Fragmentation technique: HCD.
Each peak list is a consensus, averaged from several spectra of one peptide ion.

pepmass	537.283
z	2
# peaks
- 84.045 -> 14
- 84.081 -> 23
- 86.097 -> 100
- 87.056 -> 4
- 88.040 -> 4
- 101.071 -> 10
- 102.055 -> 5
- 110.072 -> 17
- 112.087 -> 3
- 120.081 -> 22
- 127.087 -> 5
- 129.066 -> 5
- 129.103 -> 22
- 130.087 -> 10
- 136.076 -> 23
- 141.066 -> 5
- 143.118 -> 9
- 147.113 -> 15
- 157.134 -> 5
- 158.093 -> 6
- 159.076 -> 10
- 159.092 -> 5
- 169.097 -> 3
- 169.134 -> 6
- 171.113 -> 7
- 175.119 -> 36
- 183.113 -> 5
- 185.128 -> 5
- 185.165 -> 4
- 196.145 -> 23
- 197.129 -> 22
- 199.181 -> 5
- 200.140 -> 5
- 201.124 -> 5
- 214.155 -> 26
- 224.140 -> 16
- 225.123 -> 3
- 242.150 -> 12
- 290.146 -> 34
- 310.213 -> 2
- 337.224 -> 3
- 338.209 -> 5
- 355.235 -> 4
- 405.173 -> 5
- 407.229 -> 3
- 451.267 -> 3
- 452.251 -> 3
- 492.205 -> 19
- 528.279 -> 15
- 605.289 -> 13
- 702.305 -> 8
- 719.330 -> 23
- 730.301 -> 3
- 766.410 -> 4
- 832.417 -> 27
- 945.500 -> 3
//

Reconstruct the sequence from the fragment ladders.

With m/z 537.283 and charge 2+, the precursor has a neutral mass of 1072.551 Da.

y series | from C-terminus | start H2O + H+ (19.018):
y1 175.119: +156.101 = R
y2 290.146: +115.027 = D
y3 405.173: +115.027 = D
y4 492.205: +87.032 = S
y5 605.289: +113.084 = L/I
y6 719.330: +114.041 = N
y7 832.417: +113.087 = L/I
y8 945.500: +113.083 = L/I
End of the y ladder to MH+: 128.06 = Q

Starting from a proton (1.007), the b series reads from the N-terminus:
b2 242.150: +241.143 = a gap that may be L/I + Q (this step gives no order)
b3 355.235: +113.085 = L/I

Match: QLLNLSDDR, calculated mass 1072.551 Da. The steps do not tell L from I, so the letters chosen there are not shown by the ladders.

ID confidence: 99%
Explained peaks: Imm-Q-NH3 84.045, Imm-L/I 86.097, Imm-N 87.056, Imm-D 88.040, a1 101.071, Imm-R-NH3 112.087, y1-NH3 158.093, y1 175.119, int LS-H2O 183.113, int LS 201.124, a2 214.155, b2-H2O 224.140, b2-NH3 225.123, b2 242.150, y2 290.146, b3-H2O 337.224, b3-NH3 338.209, b3 355.235, y3 405.173, b4-H2O 451.267, b4-NH3 452.251, y4 492.205, precursor-H2O++ 528.279, y5 605.289, y6-NH3 702.305, y6 719.330, b7-H2O 766.410, y7 832.417, y8 945.500